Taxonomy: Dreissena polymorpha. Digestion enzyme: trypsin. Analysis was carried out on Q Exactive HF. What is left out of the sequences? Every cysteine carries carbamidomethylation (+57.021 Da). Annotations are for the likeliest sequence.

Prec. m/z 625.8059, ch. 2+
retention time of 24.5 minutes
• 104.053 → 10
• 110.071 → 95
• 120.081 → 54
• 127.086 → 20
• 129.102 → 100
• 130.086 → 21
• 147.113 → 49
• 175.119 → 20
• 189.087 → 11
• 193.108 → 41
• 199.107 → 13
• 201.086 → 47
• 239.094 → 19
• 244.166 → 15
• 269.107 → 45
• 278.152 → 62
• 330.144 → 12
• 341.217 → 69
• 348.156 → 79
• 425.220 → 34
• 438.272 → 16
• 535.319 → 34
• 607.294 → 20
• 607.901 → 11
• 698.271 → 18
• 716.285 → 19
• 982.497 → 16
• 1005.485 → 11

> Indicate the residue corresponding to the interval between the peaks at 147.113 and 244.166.
Measured gap 97.053 versus residue mass 97.053: a match to proline (P).

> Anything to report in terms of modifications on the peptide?
None to report.

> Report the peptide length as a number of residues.
A total of 11 residues.

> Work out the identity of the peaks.
147.113 (y1 +K), 244.166 (y2 +P), 341.217 (y3 +P), 438.272 (y4 +P), 535.319 (y5 +P), 982.497 (y9), 269.107 (b2 +HM), 716.285 (b6), 129.102 (y1-18), 130.086 (y1-17), 698.271 (b6-18), 199.107 (internal TP), 104.053 (immonium M), 110.071 (immonium H)

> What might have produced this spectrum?
HMTMNTPPPPK (confidence 99%)

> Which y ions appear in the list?
y1, y2, y3, y4, y5 and y9.

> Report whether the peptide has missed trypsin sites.
None present.

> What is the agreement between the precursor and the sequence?
The m/z calculates to 625.8047, so the error is +2.0 ppm.

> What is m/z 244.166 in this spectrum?
m/z 244.166 represents y2, namely the last 2 residues (PK), charge 1+.